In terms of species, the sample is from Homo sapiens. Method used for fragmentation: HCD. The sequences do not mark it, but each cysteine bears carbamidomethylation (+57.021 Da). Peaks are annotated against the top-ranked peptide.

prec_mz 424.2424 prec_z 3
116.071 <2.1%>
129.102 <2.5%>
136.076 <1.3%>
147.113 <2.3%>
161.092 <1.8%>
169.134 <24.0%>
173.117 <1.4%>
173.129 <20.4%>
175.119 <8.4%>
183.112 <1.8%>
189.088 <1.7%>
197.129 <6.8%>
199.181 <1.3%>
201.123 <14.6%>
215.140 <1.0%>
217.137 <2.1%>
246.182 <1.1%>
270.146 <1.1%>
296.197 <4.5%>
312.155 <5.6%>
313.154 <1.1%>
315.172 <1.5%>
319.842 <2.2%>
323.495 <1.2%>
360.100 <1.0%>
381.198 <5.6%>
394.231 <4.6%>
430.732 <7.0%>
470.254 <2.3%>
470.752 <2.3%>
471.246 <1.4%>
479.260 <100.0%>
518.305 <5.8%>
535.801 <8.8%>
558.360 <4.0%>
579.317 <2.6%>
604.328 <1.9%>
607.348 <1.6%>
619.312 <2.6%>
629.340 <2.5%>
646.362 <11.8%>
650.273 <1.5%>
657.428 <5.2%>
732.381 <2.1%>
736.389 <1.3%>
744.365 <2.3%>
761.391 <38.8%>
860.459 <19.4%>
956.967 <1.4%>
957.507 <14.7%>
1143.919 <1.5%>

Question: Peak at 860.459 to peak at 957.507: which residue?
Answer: The spacing comes out at 97.048. That corresponds to proline (P), residue mass 97.053.

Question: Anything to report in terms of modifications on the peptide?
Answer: Nope.

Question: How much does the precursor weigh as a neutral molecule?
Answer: 1269.705 Da, from (m/z − 1.00728) × 3.

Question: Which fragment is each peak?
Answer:
  479.26 y8^2
  761.39 y6
  169.13 internal PV-CO
  173.13 a2
  860.46 y7
  957.51 y8
  201.12 b2
  646.36 y5
  535.80 y9^2
  175.12 y1
  430.73 y7^2
  197.13 internal PV
  518.31 y4
  381.20 y6^2
  312.16 internal PVD
  296.20 b3-H2O
  579.32 y10^2
  629.34 y5-NH3
  470.75 y8-H2O^2 13C
  470.25 y8-H2O^2
  744.37 y6-NH3
  319.84 y8^3
  183.11 b2-H2O
  607.35 b6-H2O
  315.17 y5-NH3^2
  736.39 b7-NH3

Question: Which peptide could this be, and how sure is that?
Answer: ISIPVDQTNKR - very high